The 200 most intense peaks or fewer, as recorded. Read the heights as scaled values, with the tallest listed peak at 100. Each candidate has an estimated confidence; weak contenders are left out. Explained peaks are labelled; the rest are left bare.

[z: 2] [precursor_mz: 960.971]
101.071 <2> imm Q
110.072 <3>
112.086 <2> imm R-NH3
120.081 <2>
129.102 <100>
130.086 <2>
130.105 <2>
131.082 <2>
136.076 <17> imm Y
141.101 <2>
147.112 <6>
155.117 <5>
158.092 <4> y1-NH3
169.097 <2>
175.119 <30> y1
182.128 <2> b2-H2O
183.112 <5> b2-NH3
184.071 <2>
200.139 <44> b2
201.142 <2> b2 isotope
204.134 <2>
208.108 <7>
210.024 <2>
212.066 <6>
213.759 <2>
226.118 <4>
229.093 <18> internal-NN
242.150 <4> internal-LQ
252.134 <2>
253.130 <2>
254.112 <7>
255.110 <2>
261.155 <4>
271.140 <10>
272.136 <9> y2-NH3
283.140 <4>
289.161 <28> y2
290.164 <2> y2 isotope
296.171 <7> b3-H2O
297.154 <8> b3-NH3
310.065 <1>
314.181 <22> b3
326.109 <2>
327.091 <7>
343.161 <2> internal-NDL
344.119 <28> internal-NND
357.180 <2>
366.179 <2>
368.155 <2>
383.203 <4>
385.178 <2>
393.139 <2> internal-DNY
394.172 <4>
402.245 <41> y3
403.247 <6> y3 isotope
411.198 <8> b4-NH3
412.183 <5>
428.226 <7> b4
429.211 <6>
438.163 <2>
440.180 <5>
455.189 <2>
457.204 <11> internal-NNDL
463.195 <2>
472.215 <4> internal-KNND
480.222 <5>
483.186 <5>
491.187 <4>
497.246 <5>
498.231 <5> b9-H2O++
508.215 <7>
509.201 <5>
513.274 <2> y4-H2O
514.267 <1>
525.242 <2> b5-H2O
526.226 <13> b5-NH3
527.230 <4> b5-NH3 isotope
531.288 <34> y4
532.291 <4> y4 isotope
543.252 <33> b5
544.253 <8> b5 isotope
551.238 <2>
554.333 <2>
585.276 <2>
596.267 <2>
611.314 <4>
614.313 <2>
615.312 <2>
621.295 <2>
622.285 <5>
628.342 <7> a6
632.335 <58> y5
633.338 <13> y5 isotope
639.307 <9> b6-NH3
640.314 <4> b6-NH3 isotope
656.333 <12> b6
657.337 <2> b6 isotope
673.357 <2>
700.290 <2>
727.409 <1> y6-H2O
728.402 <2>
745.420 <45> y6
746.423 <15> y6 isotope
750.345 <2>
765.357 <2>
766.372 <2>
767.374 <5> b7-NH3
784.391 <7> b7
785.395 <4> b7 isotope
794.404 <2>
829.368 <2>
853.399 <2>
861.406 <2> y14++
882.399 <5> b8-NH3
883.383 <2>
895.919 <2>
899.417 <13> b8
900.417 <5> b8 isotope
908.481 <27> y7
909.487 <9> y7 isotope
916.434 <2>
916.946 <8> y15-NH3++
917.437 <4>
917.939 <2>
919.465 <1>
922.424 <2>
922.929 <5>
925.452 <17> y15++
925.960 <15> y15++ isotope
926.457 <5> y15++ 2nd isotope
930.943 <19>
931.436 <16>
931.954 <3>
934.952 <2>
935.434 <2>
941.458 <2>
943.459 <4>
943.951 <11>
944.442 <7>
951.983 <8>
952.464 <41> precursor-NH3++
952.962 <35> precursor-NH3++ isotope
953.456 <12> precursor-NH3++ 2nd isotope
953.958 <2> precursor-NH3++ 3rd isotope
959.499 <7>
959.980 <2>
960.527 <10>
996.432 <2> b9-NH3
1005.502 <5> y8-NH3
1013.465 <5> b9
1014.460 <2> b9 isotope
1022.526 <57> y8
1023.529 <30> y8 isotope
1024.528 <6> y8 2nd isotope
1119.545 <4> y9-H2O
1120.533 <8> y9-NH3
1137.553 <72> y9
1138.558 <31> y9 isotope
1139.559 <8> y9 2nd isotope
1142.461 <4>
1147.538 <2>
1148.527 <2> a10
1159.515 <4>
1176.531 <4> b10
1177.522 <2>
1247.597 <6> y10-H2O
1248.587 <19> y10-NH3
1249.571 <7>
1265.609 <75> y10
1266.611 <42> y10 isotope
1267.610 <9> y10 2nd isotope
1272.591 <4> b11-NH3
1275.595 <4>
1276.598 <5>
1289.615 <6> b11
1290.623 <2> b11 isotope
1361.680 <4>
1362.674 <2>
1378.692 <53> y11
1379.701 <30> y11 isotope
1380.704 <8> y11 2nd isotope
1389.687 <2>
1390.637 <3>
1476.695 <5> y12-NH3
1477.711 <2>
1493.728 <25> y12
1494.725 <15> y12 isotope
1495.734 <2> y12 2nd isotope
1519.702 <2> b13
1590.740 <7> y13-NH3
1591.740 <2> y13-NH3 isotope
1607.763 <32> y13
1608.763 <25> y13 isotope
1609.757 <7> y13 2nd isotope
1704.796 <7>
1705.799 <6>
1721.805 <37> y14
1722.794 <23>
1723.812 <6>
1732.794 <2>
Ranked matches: {"AKNNDLQDNYLTELNR": "99%"}
Mods: none
Theoretical neutral mass: 1919.9337 Da
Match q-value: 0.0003
Source protein: Leucine zipper protein 1 (Luzp1, Q8R4U7)
Position in protein: 318-333
Measured neutral mass: 1919.927 Da

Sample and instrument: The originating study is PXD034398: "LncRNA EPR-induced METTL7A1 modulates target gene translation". Sample from Mus musculus. The digesting enzyme was trypsin. Instrument: Q Exactive.